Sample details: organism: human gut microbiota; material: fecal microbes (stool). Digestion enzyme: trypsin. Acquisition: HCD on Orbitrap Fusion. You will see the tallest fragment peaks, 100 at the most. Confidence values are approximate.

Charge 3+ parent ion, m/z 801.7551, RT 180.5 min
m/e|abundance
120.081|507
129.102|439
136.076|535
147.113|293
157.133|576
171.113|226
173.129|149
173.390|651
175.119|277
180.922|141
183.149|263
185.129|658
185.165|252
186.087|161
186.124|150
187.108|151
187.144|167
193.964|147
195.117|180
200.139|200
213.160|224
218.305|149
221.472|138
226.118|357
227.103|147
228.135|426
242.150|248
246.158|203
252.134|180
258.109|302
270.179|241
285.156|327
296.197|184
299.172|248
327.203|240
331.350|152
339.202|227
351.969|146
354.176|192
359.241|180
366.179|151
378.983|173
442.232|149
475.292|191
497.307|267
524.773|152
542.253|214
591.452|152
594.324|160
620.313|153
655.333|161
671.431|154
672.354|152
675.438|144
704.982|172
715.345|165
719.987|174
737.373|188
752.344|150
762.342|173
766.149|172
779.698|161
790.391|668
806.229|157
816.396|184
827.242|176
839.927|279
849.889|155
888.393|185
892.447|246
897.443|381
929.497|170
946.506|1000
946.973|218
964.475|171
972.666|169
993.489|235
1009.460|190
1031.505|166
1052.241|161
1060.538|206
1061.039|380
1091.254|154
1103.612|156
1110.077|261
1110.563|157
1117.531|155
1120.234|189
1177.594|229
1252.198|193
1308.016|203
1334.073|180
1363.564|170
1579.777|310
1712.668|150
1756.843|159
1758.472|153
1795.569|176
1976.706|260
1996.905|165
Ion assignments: {"175.119": "y1", "246.158": "y2", "359.241": "y3", "964.475": "y8", "1579.777": "y13", "790.391": "y13²⁺", "839.927": "y14²⁺", "897.443": "y15²⁺", "946.973": "y16²⁺", "1060.538": "y19²⁺", "1110.077": "y20²⁺", "185.129": "b2", "157.133": "a2", "228.135": "int GGL", "270.179": "int IVG", "327.203": "int IVGG", "120.081": "Imm-F", "1061.039": "y19²⁺ M+1"}
Possible identities:
  AIVGGLVDVPFENKVEFDDLAR (0.90)
PTMs: none
Monoisotopic mass: 2402.2482 Da
Error: -2.0 ppm
Intensity explained: 27%
Bonds covered: 10 of 21
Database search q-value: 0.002
Residues the ladder does not order: A1-I2, G4-L6, P10-K14, V15-D19